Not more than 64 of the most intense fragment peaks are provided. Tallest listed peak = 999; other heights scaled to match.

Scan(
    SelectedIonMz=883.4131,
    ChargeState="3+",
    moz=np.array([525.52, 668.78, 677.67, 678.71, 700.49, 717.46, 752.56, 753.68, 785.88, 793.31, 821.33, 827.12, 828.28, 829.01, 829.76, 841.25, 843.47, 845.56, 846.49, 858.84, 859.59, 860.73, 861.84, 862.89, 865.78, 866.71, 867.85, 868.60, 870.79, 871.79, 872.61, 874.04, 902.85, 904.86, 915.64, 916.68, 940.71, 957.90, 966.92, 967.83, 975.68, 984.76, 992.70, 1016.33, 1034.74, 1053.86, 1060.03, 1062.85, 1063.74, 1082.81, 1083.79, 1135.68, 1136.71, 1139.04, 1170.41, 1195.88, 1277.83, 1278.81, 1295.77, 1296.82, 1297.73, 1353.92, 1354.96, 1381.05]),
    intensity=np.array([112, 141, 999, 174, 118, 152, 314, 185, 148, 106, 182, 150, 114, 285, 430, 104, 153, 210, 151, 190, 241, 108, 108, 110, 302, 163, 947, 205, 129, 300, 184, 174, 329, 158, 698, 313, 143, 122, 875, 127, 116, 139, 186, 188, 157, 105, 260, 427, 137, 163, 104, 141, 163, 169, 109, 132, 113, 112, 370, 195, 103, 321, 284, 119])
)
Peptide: NGNSSASVQFSSEPNNLYNLNTYK
How sure: 90%
Formula: C113H170N32O42 | Intensity explained: 54% | Bonds covered: 10 of 23 | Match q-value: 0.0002 | Protein: Ribosomal eL28/Mak16 domain-containing protein (SELMODRAFT_164298, D8QNB0) | Taxon: Selaginella moellendorffii | Residues whose order the peaks leave open: N1-S4, S5-S7, S11-E13, P14-L17, N19-L20, N21-T22, Y23-K24
Peak assignments: {"525.52": "y(4)", "677.67": "y(11)++", "700.49": "b(8)-NH3", "717.46": "b(8)", "752.56": "y(6)", "753.68": "y(6) M+1", "829.01": "y(14)++", "845.56": "b(9)", "867.85": "b(17)++", "902.85": "y(15)++", "915.64": "y(7)", "916.68": "y(7) M+1", "966.92": "y(16)++", "992.70": "b(10)", "1016.33": "y(17)++", "1062.85": "b(20)++", "1139.04": "y(20)++", "1170.41": "b(22)++", "1295.77": "b(13)", "1296.82": "b(13) M+1", "1353.92": "y(11)", "1354.96": "y(11) M+1"}

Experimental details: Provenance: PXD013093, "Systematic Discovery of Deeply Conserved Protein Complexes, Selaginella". The origin of the sample is Selaginella moellendorffii. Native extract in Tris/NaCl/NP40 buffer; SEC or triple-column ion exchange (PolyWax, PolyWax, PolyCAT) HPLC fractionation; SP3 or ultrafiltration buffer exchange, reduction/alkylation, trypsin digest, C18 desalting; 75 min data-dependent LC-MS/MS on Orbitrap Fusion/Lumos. Experimental condition: run type: fraction series; material: green tissue; extract: native protein extract, size exclusion chromatography; fraction: SEC fraction 05. Digestion: trypsin. Run on Orbitrap Fusion Lumos. Fragments were measured at unit resolution, so match them within 0.5 m/z.